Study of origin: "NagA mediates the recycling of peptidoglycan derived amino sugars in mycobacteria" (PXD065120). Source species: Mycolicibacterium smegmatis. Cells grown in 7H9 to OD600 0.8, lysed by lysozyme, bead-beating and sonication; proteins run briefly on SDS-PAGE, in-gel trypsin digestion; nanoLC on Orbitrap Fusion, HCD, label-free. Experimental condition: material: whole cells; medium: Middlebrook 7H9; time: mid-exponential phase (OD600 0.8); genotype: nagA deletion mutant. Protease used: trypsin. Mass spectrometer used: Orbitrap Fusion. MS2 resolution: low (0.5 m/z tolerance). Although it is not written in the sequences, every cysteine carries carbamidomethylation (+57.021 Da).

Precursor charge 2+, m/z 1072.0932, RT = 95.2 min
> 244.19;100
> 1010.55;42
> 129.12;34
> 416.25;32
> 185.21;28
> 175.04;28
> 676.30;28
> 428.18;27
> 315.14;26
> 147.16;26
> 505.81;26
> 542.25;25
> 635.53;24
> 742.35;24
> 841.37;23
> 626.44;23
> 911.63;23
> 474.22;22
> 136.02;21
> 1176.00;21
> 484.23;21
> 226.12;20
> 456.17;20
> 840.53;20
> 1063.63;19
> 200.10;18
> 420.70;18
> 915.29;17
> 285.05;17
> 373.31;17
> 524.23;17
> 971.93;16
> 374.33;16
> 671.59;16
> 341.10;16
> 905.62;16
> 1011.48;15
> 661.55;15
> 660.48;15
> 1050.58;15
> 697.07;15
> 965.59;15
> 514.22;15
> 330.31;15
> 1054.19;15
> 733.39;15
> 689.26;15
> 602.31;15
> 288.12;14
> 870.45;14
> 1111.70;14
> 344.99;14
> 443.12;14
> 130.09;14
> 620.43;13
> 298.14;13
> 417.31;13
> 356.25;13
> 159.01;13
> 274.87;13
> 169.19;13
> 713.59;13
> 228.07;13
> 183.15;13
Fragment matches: 147.16: y1; 244.19: y2; 315.14: y3; 416.25: y4; 660.48: y6; 428.18: b4; 840.53: b8; 911.63: b9; 1010.55: b10; 1111.70: b11; 226.12: y2-H2O; 298.14: y3-NH3; 524.23: b5-NH3; 129.12: a1 or y1-H2O; 1011.48: b10 isotope
Leading candidate: RVGDITVVAVTGTVDMLTAPK
Est. probability: 0.99
Molecular formula: C93H163N25O30S; Calculated mass: 2142.1718 Da; Precursor mass error: +0.0 ppm; Share of listed intensity explained: 33%; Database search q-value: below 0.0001; Protein: Anti-sigma factor antagonist (MSMEG_6127, A0R5B0); Organism: Mycolicibacterium smegmatis; Order taken from the database: R1-D4, I5-V8, G12-D15, M16-L17